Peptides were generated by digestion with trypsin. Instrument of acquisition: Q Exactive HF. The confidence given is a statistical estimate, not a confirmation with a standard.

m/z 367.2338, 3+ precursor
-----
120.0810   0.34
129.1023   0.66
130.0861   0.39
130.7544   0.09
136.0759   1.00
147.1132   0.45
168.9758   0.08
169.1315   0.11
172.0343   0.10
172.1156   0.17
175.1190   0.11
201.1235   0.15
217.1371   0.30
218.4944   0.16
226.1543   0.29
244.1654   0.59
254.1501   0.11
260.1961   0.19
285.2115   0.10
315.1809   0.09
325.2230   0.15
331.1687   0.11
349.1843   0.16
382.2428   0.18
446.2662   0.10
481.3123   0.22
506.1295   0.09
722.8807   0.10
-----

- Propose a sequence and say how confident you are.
  KPVGVYVLPK
Assignment confidence: near certain, 99%

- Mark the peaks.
  136.0759 Imm-Y; 129.1023 y1-18; 244.1654 y2; 147.1132 y1; 130.0861 y1-17; 226.1543 b2; 481.3123 b5; 382.2428 b4; 325.2230 b3; 254.1501 int PVG

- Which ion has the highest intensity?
  The signal at m/z 136.0759 is annotated Imm-Y: the immonium ion of tyrosine.

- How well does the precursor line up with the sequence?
  A theoretical m/z of 367.2340 puts the error at -0.5 ppm.

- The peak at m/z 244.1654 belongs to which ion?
  The ion observed at m/z 244.1654 is y2. It represents the last 2 residues (PK), charge 1+.